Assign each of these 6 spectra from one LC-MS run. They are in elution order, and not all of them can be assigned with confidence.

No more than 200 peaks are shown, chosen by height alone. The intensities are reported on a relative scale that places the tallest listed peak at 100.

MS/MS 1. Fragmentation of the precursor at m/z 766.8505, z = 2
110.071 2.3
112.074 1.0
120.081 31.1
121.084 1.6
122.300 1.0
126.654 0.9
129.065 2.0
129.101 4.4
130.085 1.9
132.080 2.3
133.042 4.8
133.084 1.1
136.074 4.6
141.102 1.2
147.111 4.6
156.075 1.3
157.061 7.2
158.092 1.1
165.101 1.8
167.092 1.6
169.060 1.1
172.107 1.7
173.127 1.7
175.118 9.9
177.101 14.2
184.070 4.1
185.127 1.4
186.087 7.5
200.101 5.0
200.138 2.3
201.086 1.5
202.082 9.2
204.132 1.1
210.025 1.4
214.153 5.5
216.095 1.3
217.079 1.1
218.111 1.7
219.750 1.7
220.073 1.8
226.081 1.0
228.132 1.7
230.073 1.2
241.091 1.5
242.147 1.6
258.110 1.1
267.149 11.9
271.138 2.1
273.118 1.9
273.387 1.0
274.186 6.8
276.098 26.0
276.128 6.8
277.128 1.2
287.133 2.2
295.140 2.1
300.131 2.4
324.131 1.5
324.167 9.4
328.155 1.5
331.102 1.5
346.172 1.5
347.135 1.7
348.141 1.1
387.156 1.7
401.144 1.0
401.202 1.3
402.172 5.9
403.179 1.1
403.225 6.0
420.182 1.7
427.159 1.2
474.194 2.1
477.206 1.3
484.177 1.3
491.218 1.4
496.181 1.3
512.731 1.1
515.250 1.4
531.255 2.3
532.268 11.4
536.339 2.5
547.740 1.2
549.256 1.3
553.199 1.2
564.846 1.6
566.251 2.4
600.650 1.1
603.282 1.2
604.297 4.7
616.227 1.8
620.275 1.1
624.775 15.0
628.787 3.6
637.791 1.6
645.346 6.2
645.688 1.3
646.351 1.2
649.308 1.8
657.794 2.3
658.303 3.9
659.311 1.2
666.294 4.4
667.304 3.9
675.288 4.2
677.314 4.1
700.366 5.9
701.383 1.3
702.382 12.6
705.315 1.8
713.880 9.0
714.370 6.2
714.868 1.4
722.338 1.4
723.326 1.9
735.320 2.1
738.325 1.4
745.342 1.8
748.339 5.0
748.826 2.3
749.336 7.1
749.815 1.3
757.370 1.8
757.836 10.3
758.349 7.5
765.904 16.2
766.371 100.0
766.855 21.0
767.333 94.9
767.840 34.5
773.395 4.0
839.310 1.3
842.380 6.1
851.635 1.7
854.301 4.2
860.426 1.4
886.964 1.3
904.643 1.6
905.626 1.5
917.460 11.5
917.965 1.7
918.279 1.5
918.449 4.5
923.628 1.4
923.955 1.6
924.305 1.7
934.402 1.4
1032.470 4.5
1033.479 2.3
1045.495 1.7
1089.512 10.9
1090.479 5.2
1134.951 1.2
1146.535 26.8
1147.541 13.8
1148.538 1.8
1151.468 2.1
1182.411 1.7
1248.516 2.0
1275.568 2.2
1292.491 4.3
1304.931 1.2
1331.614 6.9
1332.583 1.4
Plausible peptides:
* (cam)-GSGQGGDGSQLEEVR	70%
Neutral mass: 1531.686 Da
Fragment assignments: 158.09 is y1-NH3, 175.12 is y1, 184.07 is b2-H2O, 202.08 is b2, 241.09 is b3-H2O, 273.12 is internal SGQ, 274.19 is y2, 387.16 is b4, 403.23 is y3, 427.16 is b5-NH3, 484.18 is b6-NH3, 515.25 is y4-NH3, 532.27 is y4, 616.23 is b7, 628.79 is y12-H2O²⁺, 637.79 is y12²⁺, 645.35 is y5, 646.35 is y5 iso1, 657.79 is y13-NH3²⁺, 757.84 is prec-H2O²⁺, 758.35 is prec-NH3²⁺, 773.40 is y6, 860.43 is y7, 917.46 is y8, 1032.47 is y9, 1033.48 is y9 iso1, 1089.51 is y10, 1146.54 is y11, 1147.54 is y11 iso1, 1148.54 is y11 iso2, 1331.61 is y13

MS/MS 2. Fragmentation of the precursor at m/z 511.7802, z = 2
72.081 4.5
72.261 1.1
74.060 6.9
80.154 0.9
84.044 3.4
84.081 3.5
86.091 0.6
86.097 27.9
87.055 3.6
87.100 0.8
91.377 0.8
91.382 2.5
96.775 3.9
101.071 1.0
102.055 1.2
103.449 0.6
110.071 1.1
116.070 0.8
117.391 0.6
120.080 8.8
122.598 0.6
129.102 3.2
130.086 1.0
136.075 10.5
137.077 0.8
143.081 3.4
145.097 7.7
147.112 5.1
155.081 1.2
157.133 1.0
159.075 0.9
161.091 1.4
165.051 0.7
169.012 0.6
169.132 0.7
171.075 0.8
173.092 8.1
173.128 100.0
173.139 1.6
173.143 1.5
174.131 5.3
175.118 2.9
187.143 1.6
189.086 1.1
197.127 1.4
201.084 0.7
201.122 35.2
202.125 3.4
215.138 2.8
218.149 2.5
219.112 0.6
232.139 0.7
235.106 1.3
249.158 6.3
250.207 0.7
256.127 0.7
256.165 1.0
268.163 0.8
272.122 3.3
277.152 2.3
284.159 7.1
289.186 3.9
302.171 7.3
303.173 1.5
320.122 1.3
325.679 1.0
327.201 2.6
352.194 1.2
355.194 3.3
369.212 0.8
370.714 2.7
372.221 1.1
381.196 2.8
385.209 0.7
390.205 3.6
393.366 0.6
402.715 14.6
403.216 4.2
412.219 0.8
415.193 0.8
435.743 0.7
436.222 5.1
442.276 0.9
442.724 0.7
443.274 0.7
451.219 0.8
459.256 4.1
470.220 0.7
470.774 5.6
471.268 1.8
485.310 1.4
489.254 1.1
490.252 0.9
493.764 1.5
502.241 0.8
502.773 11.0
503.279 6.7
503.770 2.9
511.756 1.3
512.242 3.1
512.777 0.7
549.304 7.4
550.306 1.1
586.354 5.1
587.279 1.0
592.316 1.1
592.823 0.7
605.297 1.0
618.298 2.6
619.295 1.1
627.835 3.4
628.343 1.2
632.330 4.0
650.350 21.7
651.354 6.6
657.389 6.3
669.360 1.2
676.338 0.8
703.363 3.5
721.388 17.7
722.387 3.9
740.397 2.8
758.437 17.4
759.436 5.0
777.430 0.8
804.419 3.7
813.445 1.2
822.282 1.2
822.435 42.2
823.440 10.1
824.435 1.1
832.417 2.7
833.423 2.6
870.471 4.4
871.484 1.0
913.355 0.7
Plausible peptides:
* SLTATLM(ox)AAK	99%
Modifications: oxidation on M7
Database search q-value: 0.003
Neutral mass: 1021.546 Da
Cleavage: one end was not made by the enzyme
Fragment assignments: 74.06 is T immonium, 84.08 is K-NH3 immonium, 86.10 is L/I immonium, 87.10 is L/I immonium iso1, 129.10 is y1-H2O, 130.09 is y1-NH3, 143.08 is internal AA, 145.10 is internal TA-CO, 147.11 is y1, 155.08 is internal TA-H2O, 173.09 is internal TA, 173.13 is a2, 174.13 is a2 iso1, 187.14 is internal LT-CO, 197.13 is internal LT-H2O, 201.12 is b2, 202.13 is b2 iso1, 215.14 is internal LT, 218.15 is y2, 284.16 is b3-H2O, 289.19 is y3, 302.17 is b3, 303.17 is b3 iso1, 325.68 is y6²⁺, 352.19 is y7-H2O²⁺, 355.19 is b4-H2O, 372.22 is y4-CH4SO, 402.72 is y8-H2O²⁺, 403.22 is y8-H2O²⁺ iso1, 436.22 is y4, 459.26 is y9-H2O²⁺, 485.31 is y5-CH4SO, 502.77 is prec-H2O²⁺, 503.28 is prec-H2O²⁺ iso1, 549.30 is y5, 550.31 is y5 iso1, 586.35 is y6-CH4SO, 650.35 is y6, 651.35 is y6 iso1, 657.39 is y7-CH4SO, 721.39 is y7, 722.39 is y7 iso1, 758.44 is y8-CH4SO, 759.44 is y8-CH4SO iso1, 804.42 is y8-H2O, 822.44 is y8, 823.44 is y8 iso1

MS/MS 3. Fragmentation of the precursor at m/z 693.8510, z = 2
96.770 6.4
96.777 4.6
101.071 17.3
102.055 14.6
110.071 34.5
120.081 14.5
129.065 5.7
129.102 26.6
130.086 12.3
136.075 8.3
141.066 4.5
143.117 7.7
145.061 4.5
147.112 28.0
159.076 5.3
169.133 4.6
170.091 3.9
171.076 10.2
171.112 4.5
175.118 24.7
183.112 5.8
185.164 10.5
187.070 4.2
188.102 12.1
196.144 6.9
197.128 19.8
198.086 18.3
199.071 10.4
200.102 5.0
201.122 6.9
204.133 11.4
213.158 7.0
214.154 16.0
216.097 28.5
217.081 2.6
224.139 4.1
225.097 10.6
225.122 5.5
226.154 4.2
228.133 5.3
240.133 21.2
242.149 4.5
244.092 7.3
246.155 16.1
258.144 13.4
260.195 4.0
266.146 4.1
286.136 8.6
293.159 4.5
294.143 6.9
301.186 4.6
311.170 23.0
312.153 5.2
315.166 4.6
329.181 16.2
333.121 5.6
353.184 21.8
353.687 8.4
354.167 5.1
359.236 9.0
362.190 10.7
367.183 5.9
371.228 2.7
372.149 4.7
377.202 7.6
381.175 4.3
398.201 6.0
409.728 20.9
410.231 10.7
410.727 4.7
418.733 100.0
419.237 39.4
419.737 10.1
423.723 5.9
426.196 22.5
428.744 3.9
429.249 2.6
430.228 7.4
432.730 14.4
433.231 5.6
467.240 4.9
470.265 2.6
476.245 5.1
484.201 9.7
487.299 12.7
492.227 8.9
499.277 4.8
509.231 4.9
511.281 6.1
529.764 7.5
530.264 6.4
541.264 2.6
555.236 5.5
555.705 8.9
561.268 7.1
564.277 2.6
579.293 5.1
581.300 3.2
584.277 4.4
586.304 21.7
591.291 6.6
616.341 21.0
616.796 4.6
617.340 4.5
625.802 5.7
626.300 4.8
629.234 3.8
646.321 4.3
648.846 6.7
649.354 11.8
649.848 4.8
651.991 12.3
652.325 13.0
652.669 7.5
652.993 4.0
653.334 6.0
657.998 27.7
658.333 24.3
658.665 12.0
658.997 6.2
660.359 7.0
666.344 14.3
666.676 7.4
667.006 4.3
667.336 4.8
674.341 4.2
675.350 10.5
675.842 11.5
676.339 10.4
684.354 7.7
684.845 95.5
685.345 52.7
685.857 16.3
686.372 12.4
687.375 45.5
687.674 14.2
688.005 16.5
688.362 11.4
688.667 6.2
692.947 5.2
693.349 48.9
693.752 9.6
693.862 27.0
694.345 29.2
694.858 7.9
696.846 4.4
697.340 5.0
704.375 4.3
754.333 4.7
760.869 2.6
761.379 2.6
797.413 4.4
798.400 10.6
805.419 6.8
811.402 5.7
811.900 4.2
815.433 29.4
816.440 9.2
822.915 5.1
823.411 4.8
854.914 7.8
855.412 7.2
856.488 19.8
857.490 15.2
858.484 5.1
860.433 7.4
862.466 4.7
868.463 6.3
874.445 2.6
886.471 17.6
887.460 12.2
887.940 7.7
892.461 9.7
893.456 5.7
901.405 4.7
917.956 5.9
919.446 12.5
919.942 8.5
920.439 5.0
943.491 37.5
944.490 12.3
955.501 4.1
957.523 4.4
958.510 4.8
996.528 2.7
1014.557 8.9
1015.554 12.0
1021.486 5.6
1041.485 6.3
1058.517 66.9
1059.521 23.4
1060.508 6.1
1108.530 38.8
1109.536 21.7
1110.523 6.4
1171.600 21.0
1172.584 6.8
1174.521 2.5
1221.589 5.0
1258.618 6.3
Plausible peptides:
* QSLN(deam)GAQAEQLAR	99%
Modifications: deamidation on N4
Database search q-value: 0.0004
Neutral mass: 1385.687 Da
Fragment assignments: 101.07 is a1, 102.06 is E immonium, 175.12 is y1, 188.10 is a2, 198.09 is b2-H2O, 199.07 is b2-NH3, 216.10 is b2, 244.09 is internal N(deam)GA, 246.16 is y2, 286.14 is internal LN(deam)G, 301.19 is a3, 311.17 is b3-H2O, 312.15 is b3-NH3, 329.18 is b3, 359.24 is y3, 372.15 is internal N(deam)GAQ, 426.20 is b4-H2O, 484.20 is b5-NH3, 487.30 is y4, 529.76 is y10²⁺, 530.26 is y10²⁺ iso1, 555.24 is b6-NH3, 586.30 is y11²⁺, 616.34 is y5, 617.34 is y5 iso1, 684.85 is prec-H2O²⁺, 685.35 is prec-H2O²⁺ iso1, 687.38 is y6, 754.33 is b8-NH3, 798.40 is y7-NH3, 815.43 is y7, 816.44 is y7 iso1, 868.46 is y8-H2O, 886.47 is y8, 943.49 is y9, 944.49 is y9 iso1, 1041.49 is y10-NH3, 1058.52 is y10, 1059.52 is y10 iso1, 1171.60 is y11

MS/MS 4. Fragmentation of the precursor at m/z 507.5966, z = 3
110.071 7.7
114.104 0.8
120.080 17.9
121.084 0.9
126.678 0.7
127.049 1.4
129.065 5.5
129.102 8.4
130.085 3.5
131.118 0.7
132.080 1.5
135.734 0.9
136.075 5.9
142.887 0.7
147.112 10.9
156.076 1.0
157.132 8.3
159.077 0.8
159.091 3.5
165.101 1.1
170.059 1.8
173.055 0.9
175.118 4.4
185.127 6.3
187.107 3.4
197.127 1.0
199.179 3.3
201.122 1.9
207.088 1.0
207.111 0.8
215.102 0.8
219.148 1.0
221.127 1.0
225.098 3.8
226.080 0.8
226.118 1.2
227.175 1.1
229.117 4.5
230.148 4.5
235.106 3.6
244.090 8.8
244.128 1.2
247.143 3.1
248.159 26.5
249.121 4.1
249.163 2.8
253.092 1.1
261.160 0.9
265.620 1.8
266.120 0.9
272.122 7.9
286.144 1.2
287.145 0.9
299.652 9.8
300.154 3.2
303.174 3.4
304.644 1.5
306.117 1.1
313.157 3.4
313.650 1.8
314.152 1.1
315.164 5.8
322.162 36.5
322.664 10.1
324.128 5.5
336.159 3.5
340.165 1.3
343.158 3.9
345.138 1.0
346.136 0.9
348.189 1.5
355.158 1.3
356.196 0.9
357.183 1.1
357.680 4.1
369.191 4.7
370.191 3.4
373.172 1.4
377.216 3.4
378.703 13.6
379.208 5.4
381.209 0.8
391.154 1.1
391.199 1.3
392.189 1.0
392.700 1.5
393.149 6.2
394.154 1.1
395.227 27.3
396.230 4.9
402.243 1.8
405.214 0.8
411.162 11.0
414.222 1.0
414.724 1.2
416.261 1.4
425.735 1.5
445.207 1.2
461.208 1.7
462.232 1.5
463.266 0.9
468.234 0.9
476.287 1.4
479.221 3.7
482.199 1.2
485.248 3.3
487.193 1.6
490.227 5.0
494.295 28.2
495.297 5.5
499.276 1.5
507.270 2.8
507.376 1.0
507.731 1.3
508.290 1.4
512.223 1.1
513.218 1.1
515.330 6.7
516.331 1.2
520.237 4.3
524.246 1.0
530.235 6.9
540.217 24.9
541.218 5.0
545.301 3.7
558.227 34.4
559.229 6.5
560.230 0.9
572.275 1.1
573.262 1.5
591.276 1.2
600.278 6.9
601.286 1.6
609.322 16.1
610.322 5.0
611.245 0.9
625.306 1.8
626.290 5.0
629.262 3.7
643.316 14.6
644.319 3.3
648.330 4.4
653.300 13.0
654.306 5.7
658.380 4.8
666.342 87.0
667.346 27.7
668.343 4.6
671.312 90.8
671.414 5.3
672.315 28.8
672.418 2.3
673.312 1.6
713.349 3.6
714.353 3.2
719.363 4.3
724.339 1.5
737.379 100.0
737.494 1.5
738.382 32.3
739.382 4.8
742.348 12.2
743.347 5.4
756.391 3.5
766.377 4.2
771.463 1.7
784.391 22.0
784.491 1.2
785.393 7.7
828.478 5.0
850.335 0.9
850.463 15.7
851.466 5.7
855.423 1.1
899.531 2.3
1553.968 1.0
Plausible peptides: not identified
Neutral mass: 1519.768 Da

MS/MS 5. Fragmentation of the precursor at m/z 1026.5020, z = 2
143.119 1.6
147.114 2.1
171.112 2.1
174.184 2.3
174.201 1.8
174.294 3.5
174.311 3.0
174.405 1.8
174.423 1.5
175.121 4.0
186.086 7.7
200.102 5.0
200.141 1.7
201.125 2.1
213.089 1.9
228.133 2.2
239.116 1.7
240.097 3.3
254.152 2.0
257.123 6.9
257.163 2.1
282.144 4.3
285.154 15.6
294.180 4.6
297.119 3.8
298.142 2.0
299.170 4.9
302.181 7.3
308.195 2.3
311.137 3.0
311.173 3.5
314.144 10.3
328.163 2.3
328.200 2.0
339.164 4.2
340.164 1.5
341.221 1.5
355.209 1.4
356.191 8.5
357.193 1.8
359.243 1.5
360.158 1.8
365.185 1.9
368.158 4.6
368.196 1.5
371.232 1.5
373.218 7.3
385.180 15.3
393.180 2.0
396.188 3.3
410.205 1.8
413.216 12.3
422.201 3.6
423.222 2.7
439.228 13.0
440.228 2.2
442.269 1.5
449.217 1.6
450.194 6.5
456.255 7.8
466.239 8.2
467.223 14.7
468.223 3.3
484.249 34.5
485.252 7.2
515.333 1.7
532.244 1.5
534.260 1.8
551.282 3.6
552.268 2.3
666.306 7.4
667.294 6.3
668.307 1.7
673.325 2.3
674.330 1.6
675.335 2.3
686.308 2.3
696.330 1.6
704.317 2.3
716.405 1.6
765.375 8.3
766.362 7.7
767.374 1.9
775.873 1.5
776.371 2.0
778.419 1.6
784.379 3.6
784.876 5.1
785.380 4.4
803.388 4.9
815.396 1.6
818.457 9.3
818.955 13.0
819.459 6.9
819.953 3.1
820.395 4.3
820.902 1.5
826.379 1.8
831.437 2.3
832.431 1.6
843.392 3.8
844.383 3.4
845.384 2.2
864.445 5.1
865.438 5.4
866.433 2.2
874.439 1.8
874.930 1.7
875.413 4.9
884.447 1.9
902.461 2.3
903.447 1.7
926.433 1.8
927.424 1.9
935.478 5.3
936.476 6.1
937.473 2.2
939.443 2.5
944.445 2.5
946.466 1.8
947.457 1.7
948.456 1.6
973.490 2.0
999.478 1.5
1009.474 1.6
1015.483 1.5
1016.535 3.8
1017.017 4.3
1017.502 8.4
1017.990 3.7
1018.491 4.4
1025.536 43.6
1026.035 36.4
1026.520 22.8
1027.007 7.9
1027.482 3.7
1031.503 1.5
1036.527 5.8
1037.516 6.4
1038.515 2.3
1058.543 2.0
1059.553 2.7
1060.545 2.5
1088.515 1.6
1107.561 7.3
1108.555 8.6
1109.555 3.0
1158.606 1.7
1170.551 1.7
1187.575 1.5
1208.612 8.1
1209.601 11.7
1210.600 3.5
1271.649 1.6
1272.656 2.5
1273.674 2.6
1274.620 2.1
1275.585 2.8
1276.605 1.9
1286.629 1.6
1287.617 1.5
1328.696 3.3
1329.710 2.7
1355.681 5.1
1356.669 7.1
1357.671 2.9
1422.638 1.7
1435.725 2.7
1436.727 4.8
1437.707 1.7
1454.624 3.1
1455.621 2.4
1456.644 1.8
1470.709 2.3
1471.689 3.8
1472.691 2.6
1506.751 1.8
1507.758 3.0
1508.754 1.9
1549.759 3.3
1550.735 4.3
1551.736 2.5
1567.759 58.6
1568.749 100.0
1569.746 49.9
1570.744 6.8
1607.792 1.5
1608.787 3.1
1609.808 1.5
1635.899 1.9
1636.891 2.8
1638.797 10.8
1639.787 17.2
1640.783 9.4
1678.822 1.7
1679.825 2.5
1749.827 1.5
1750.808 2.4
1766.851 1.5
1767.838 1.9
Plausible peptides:
* VGQQAPDFTATAVVDQ(deam)EFK	90%
Modifications: deamidation on Q16
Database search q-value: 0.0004
Neutral mass: 2050.989 Da
Fragment assignments: 143.12 is internal AV-CO, 147.11 is y1, 171.11 is internal AV, 186.09 is internal GQ, 200.10 is internal QA, 213.09 is internal PD, 257.12 is internal QQ, 257.16 is a3, 285.15 is b3, 294.18 is y2, 314.14 is internal GQQ, 328.16 is internal QQA, 360.16 is internal PDF, 371.23 is internal TAVV, 385.18 is internal GQQA, 396.19 is b4-NH3, 413.22 is b4, 423.22 is y3, 456.26 is a5, 466.24 is b5-H2O, 467.22 is b5-NH3, 468.22 is b5-NH3 iso1, 484.25 is b5, 485.25 is b5 iso1, 532.24 is internal PDFTA, 534.26 is y4-H2O, 552.27 is y4, 667.29 is y5, 696.33 is b7, 766.36 is y6, 775.87 is y14-H2O²⁺, 776.37 is y14-NH3²⁺, 784.88 is y14²⁺, 785.38 is y14²⁺ iso1, 820.40 is y15²⁺, 820.90 is y15²⁺ iso1, 826.38 is b8-NH3, 843.39 is b8, 865.44 is y7, 875.41 is y16-H2O²⁺, 926.43 is b9-H2O, 927.42 is b9-NH3, 936.48 is y8, 937.47 is y8 iso1, 939.44 is y17-H2O²⁺, 944.45 is b9, 1015.48 is b10, 1017.50 is prec-H2O²⁺, 1017.99 is prec-NH3²⁺, 1018.49 is prec-NH3²⁺ iso1, 1037.52 is y9, 1038.52 is y9 iso1, 1108.56 is y10, 1109.56 is y10 iso1, 1170.55 is b12-NH3, 1187.58 is b12, 1209.60 is y11, 1210.60 is y11 iso1, 1286.63 is b13, 1356.67 is y12, 1357.67 is y12 iso1, 1471.69 is y13, 1472.69 is y13 iso1, 1550.74 is y14-H2O, 1551.74 is y14-H2O iso1, 1568.75 is y14, 1569.75 is y14 iso1, 1570.74 is y14 iso2, 1639.79 is y15, 1640.78 is y15 iso1, 1749.83 is y16-H2O, 1750.81 is y16-NH3, 1767.84 is y16

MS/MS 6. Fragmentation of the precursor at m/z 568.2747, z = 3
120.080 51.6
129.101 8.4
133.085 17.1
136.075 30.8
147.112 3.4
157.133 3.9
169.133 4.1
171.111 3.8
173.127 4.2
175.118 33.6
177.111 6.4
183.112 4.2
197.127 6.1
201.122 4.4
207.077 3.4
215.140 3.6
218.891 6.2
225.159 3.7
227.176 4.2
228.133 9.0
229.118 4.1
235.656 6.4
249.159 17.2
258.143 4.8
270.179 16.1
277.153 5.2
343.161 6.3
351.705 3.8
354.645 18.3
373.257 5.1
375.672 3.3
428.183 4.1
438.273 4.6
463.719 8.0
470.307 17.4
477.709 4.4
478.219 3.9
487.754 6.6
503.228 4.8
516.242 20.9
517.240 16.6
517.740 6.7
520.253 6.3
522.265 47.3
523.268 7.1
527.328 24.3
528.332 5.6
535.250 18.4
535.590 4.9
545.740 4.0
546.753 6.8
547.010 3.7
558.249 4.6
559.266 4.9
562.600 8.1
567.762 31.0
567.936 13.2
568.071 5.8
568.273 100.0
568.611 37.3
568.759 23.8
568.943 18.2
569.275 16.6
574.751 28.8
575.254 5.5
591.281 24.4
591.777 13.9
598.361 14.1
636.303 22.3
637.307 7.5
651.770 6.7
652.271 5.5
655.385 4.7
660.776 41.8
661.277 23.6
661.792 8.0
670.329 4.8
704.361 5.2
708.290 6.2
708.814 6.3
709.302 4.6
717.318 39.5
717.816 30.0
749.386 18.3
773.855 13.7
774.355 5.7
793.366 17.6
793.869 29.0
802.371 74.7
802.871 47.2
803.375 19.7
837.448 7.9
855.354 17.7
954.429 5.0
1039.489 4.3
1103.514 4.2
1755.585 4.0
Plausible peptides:
* VGLLGDDFVLNPSYR plus a calcium ion in place of two protons (+37.947 Da), site not determined	90%
Neutral mass: 1701.802 Da
Fragment assignments: 120.08 is F immonium, 129.10 is a2, 136.08 is Y immonium, 171.11 is internal GL, 175.12 is y1, 227.18 is internal LL, 228.13 is internal LN, 270.18 is b3, 516.24 is y13³⁺, 522.27 is y4, 523.27 is y4 iso1, 535.25 is y14³⁺, 562.60 is prec-NH3³⁺, 568.27 is prec³⁺, 568.61 is prec³⁺ iso1, 568.94 is prec³⁺ iso2, 569.28 is prec³⁺ iso3, 574.75 is y9²⁺, 575.25 is y9²⁺ iso1, 636.30 is y5, 637.31 is y5 iso1, 651.77 is y11-H2O²⁺, 652.27 is y11-H2O²⁺ iso1, 660.78 is y11²⁺, 661.28 is y11²⁺ iso1, 708.29 is b7, 708.81 is y12-NH3²⁺, 717.32 is y12²⁺, 717.82 is y12²⁺ iso1, 749.39 is y6, 773.86 is y13²⁺, 774.36 is y13²⁺ iso1, 793.37 is y14-H2O²⁺, 793.87 is y14-NH3²⁺, 802.37 is y14²⁺, 802.87 is y14²⁺ iso1, 803.38 is y14²⁺ iso2, 855.35 is b8, 954.43 is b9

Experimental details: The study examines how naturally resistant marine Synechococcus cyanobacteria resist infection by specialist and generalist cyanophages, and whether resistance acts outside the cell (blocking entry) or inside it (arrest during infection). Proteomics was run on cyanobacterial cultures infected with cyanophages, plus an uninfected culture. Sample details: organism: Synechococcus; treatment: cyanophage infection. Enzyme: trypsin. Instrument and fragmentation method: Q Exactive, HCD.